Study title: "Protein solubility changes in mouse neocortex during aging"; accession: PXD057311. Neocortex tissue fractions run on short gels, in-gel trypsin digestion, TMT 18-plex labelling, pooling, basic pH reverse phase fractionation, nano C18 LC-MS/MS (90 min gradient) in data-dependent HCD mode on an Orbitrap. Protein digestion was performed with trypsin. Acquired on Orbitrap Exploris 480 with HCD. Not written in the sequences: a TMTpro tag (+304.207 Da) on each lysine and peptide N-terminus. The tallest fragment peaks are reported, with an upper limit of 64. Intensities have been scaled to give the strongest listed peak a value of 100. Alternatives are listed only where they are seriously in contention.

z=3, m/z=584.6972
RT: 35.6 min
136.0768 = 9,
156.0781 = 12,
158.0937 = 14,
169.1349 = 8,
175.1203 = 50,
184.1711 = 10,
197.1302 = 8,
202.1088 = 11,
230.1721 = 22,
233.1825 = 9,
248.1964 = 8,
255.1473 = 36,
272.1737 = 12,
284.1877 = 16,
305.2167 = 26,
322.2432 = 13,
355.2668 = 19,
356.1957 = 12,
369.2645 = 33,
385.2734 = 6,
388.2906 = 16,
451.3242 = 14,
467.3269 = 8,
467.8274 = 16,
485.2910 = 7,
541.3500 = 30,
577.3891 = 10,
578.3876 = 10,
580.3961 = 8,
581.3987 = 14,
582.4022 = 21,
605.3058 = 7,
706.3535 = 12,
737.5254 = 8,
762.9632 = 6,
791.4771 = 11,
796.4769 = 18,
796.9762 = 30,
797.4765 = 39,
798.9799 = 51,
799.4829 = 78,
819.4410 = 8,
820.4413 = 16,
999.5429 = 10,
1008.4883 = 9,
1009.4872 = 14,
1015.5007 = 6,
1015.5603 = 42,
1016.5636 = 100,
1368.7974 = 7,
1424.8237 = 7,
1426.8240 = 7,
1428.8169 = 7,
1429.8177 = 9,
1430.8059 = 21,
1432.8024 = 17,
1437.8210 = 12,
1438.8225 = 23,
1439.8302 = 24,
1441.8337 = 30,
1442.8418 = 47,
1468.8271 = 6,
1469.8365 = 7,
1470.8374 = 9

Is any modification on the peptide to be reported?
No, nothing to report.

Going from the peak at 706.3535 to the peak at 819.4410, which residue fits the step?
Gap 113.0875: leucine or isoleucine (L/I), residue mass 113.0841.

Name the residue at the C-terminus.
R, arginine.

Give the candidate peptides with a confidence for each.
KPVLTSSQQR
Conf.: 0.99

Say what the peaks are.
ion	m/z
y1-NH3	158.0937
y1	175.1203
intact tag	305.2167
b1++	369.2645
b3++	467.3269
y5	605.3058
y6	706.3535
b1	737.5254
y7	819.4410
y9	1015.5603

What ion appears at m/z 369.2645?
Peak m/z 369.2645 -> b1++: the first residue (K), charge 2+.

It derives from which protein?
BTB/POZ domain-containing protein 8 (Btbd8, D3YUB6), residues 537 to 546.

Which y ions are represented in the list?
y1, y5, y6, y7 and y9.

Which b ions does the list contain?
b1 and b3.